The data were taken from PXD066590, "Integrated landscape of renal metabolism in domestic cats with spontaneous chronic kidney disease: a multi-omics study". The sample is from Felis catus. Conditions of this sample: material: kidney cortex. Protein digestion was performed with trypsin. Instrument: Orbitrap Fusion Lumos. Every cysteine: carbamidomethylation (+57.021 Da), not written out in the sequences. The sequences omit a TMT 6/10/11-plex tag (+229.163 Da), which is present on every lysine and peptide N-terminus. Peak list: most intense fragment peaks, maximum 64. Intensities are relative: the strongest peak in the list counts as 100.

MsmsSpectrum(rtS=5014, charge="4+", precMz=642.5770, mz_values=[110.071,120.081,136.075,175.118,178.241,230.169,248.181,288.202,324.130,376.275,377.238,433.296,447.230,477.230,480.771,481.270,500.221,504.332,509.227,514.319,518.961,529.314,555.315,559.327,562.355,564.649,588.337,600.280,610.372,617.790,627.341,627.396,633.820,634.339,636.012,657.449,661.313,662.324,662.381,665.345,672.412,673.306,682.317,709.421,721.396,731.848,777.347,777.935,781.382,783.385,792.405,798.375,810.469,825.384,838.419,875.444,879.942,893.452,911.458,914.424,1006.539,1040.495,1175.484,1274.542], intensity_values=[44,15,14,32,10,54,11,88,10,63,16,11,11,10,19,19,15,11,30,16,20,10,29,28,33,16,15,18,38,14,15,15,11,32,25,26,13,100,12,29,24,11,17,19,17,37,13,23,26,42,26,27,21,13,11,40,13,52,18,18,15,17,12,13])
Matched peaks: 110.071 H immonium, 120.081 F immonium, 175.118 y1, 230.169 cleaved tag, 288.202 y2, 324.130 int EGH, 377.238 b1, 447.230 y7-H2O²⁺, 617.790 y10²⁺, 634.339 b3, 661.313 y5, 673.306 y11-H2O²⁺, 682.317 y11²⁺, 731.848 y12²⁺, 781.382 y13²⁺, 792.405 b5, 798.375 y6, 875.444 b6-H2O, 879.942 y15-NH3²⁺, 893.452 b6, 911.458 y7, 1006.539 b7, 1040.495 y8
First choice: FQETGTIVVEGHELHEEDIR
Conf.: 0.99
Other contenders: none
Mods: only the fixed ones
Calculated monoisotopic mass: 2566.2866 Da
Cleavages seen: 14 of 19
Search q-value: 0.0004
From protein: isoleucine--tRNA ligase (IARS1, A0ABI7X2A0)
Measured neutral mass: 2566.279 Da